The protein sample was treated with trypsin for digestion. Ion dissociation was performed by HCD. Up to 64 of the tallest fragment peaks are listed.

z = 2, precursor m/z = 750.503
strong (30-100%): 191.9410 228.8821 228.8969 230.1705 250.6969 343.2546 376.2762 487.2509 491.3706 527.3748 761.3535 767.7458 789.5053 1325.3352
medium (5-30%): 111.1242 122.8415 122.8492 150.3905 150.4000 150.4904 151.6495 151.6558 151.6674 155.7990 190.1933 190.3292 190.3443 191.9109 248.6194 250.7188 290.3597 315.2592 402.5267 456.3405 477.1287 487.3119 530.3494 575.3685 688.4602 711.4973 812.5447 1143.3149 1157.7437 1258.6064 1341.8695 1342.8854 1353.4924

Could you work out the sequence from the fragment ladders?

The precursor is at m/z 750.503, its charge is 2+, and its neutral mass is 1498.991 Da.

y ladder (C-terminus first), start = water + proton (19.018):
y1 376.2762: +357.2584 = K(+229.16)
y3 575.3685: +199.0923 = possibly A + Q (order not shown)
y4 688.4602: +113.0917 = L/I
y5 789.5053: +101.0451 = T
y? 1157.7437: +368.2384 = a gap that this step does not resolve
MH+ exceeds the last y ion by 342.26, corresponding to L/I with the terminal +229.16

b series read N-terminus first; origin at a proton (1.007):
b1 343.2546: +342.2473 = L/I with the terminal +229.16
b2 456.3405: +113.0859 = L/I
b3 527.3748: +71.0343 = A
b5 711.4973: +184.1225 = possibly A + L/I (order not shown)
b6 812.5447: +101.0474 = T

These steps get as far as [+229.1629]-LLA[gap 184.1225]TL[gap 199.0923]K[+229.1629], leaving the gaps open. Read L as L or I.

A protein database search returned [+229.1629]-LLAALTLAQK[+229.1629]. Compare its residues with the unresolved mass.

AL accounts for the 184.1225 gap (calc. 184.121).
AQ accounts for the 199.0923 gap (calc. 199.096).
The whole peptide comes to 1498.985 Da, against 1498.991 measured.

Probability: 0.99
Assigned peaks:
- y1, 376.28
- y3, 575.37
- y4, 688.46
- y5, 789.51
- y7++, 487.31
- y9, 1157.74
- b1, 343.25
- b2, 456.34
- b3, 527.37
- b5, 711.50
- b6, 812.54
- a1, 315.26
- tag ion, 230.17